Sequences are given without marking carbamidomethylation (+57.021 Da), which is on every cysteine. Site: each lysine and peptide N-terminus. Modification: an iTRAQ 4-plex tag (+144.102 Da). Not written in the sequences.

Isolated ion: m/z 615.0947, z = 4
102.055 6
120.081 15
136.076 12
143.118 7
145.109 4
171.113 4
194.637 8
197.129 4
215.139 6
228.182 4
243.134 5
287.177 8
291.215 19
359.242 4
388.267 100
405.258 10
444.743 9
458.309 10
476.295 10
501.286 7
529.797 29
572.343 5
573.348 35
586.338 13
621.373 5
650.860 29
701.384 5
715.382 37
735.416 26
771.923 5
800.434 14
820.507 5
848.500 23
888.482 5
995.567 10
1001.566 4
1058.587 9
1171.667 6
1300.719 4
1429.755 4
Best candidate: RPFTQNLGLEELGIELDPK, probability 0.99
Monoisotopic mass: 2456.3519 Da; Precursor neutral mass: 2456.350 Da; Order taken from the database: R1-N6, I14-D17
Marked peaks: 388.27 -> y2, 715.38 -> b11^2, 529.80 -> b8^2, 650.86 -> b10^2, 291.22 -> y1, 120.08 -> imm F, 800.43 -> b13^2, 586.34 -> b9^2, 1058.59 -> b8, 444.74 -> b6^2, 194.64 -> y2^2, 143.12 -> int(LG-CO), 501.29 -> b7^2, 102.06 -> imm E, 215.14 -> int(LE-CO), 1171.67 -> b9, 888.48 -> b6, 243.13 -> int(LE), 771.92 -> b12^2, 1429.76 -> b11, 145.11 -> whole tag, 1001.57 -> b7, 171.11 -> int(LG), 1300.72 -> b10

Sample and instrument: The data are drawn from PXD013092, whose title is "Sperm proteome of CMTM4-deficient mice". Origin (species): Mus musculus. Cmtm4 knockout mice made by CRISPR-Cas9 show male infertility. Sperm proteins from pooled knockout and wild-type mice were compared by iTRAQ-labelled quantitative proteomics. The sample: material: sperm; itraq mix: Cmtm4 knockout and wild type. Protein digestion was performed with trypsin. Instrument for these spectra: Q Exactive.